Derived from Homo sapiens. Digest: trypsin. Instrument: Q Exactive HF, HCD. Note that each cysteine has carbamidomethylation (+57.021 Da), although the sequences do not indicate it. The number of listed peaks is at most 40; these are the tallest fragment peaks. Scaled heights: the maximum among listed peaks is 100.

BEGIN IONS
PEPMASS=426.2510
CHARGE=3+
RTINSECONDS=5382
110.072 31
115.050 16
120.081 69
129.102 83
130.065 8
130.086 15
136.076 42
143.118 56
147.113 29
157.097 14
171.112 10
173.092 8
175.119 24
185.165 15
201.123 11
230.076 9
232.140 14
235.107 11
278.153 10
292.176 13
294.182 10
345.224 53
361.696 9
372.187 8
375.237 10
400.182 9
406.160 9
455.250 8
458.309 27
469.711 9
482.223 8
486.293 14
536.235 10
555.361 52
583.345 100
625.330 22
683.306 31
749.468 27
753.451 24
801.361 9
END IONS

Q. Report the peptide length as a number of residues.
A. It has 13 residues.

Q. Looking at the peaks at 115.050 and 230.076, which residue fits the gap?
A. Peak-to-peak difference 115.026; matches aspartate (D), residue mass 115.027.

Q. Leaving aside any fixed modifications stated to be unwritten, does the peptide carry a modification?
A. No.

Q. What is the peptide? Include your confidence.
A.
1. GGDGIKPPPIIGR [firm, 99%]

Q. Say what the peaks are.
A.
175.119 y1
232.140 y2
345.224 y3
458.309 y4
555.361 y5
749.468 y7
375.237 y7++
115.050 b2
230.076 b3
400.182 b5
625.330 b7
361.696 b8++
372.187 a5

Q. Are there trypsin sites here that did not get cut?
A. Missed sites: 0.